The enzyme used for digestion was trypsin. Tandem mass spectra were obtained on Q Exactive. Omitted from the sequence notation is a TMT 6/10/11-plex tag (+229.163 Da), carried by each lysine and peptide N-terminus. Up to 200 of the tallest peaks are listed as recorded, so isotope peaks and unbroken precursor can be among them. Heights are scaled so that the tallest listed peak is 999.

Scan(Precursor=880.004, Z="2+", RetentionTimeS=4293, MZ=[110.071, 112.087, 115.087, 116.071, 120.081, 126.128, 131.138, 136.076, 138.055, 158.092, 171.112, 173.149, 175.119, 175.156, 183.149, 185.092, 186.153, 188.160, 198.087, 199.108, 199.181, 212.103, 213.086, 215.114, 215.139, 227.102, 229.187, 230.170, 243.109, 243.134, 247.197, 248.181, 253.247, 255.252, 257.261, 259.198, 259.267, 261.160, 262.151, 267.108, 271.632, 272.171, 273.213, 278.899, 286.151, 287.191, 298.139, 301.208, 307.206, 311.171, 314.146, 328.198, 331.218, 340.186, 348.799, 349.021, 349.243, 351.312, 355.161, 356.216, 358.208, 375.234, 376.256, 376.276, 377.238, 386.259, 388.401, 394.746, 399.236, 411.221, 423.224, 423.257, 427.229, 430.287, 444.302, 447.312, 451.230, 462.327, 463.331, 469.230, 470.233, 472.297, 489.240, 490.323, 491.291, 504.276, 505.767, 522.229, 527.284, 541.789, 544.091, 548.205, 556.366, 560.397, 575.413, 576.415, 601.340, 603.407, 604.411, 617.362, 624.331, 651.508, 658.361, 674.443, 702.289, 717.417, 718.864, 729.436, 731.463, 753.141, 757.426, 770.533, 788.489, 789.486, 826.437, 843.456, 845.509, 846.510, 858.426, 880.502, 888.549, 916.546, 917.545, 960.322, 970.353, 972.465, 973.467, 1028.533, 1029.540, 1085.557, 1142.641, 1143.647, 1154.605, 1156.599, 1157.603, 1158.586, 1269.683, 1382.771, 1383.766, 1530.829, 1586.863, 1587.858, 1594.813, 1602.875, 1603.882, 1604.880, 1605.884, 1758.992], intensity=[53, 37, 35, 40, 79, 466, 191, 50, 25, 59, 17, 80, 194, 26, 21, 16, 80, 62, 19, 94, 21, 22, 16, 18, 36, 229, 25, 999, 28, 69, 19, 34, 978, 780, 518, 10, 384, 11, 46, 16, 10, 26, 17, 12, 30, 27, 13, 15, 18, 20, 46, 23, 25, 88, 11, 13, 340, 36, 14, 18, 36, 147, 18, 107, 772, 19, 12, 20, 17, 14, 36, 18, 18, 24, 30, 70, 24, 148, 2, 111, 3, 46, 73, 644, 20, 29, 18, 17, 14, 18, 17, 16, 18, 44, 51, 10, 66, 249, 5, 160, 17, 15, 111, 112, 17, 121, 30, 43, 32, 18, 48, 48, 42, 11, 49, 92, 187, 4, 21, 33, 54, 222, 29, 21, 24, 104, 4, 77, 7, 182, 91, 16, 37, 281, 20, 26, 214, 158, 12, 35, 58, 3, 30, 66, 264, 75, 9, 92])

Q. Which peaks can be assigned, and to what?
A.
y1: 175.119
y2: 262.151
y3: 375.234
y4: 504.276
y5: 617.362
y7: 843.456
y10: 1028.533
y11: 1085.557
y12: 1156.599
y13: 1269.683
y14: 1382.771
b1: 377.238
b2: 490.323
b3: 603.407
b4: 674.443
b5: 731.463
b6: 788.489
b7: 845.509
b8: 916.546
b10: 1142.641
y1-NH3: 158.092
y3-NH3: 358.208
y7-NH3: 826.437
y10-H2O 2+: 505.767
a1: 349.243
a2: 462.327
a3: 575.413
a8: 888.549
precursor: 1758.992
internal AGGG: 243.109
internal APE: 298.139
internal PEI: 340.186
internal GAPE: 355.161
internal IEL: 356.216
internal APEI: 411.221
internal PEIE: 469.230
immonium R-NH3: 112.087
immonium F: 120.081
cleaved tag: 230.170
tag reporter: 126.128
tag reporter: 131.138
a2 M+1: 463.331
internal PEIE M+1: 470.233
a3 M+1: 576.415
b3 M+1: 604.411
b6 M+1: 789.486
b7 M+1: 846.510
b8 M+1: 917.545
y10 M+1: 1029.540
b10 M+1: 1143.647
y12 M+1: 1157.603
y14 M+1: 1383.766

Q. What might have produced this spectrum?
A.
1. FLIAGGGAPEIELSR [99%]

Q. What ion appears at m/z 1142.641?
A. m/z 1142.641 is identified as b10, representing the first 10 residues (FLIAGGGAPE), charge 1+.

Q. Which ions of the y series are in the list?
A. y1, y2, y3, y4, y5, y7, y10, y11, y12, y13 and y14.

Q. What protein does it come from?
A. T-complex protein 1 subunit delta (KIW84_050798, A0A9D4WID6, Pisum sativum), residues 414 to 428; the same sequence is also encoded elsewhere (other genes: 1).

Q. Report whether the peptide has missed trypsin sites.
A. Zero missed sites.